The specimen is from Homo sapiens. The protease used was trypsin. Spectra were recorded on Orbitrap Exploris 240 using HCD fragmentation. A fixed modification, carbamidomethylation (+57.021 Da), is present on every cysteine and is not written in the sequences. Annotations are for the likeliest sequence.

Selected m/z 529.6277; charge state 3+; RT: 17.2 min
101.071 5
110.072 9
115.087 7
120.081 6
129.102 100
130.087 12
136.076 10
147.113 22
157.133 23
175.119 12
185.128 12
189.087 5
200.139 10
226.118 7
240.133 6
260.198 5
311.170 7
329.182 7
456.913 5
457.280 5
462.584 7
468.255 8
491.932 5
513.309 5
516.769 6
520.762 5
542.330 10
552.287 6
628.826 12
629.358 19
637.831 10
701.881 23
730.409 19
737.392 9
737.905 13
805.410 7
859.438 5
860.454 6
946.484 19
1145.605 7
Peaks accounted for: [(101.071, "imm. Q"), (129.102, "y1-H2O"), (130.087, "y1-NH3"), (147.113, "y1"), (157.133, "a2"), (185.128, "b2"), (189.087, "int. TS"), (200.139, "int. AK"), (226.118, "int. PQ"), (260.198, "y2"), (311.170, "int. AKE-H2O"), (329.182, "int. AKE"), (457.280, "int. KEAK"), (468.255, "y13³⁺"), (491.932, "y14³⁺"), (513.309, "b5"), (542.330, "y5"), (628.826, "y12-H2O²⁺"), (629.358, "y6"), (637.831, "y12²⁺"), (701.881, "y13²⁺"), (730.409, "y7"), (737.392, "y14²⁺"), (946.484, "y9"), (1145.605, "y11")]
ID: LAKEAKSETSGPQIK
Confidence: 0.99
PTMs: none | Chemical formula: C68H119N19O24 | Monoisotopic mass: 1585.8675 Da | Error: -3.9 ppm | Explained intensity: 77% | Backbone bonds with an ion: 11 of 14 | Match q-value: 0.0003 | Protein: Nuclear migration protein nudC (NUDC, Q9Y266) | Order taken from the database: S7-E8, G11-Q13